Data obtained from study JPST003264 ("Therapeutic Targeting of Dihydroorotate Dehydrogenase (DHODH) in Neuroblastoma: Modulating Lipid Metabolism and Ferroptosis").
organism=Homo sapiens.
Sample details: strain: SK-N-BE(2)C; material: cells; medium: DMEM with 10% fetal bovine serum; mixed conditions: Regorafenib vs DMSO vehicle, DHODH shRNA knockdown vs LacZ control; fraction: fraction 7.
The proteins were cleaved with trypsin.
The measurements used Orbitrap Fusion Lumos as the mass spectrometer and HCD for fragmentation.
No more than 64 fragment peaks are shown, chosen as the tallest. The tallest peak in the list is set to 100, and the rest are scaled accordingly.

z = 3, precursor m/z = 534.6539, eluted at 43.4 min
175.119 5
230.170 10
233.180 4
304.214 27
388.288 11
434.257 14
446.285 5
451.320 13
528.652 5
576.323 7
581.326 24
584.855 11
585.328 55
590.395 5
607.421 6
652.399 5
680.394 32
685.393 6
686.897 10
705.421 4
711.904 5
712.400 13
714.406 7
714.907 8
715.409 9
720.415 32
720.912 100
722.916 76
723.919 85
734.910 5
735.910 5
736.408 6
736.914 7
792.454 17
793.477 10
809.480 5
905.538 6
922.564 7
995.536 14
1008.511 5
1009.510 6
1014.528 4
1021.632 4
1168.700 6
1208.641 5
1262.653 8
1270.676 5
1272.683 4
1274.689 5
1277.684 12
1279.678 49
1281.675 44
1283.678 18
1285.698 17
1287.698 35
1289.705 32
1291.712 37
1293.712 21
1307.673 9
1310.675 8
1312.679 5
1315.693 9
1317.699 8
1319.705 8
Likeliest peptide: [+304.2071]-EFVISDRK[+304.2071]
Estimated probability: 99%
Other possibilities: n/a
Formula: C60[13C]14H122N14[15N]4O20 | Calculated mass: 1600.9434 Da | Explained intensity: 21% | Bonds covered: 6 of 7 | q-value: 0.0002 | Source protein: Coactosin-like protein (COTL1, Q14019) | Location: 111-118 | Species: Homo sapiens | Neutral mass: 1600.940 Da
Fragment assignments:
  304.214 y2^2
  434.257 b1
  451.320 y1
  528.652 p-18^3
  576.323 b7^2
  581.326 b2
  584.855 y7^2
  590.395 y2-17
  607.421 y2
  652.399 a3
  680.394 b3
  705.421 y3-17
  792.454 y4-17
  793.477 b4
  809.480 y4
  905.538 y5-17
  922.564 y5
  995.536 b6
  1021.632 y6
  1168.700 y7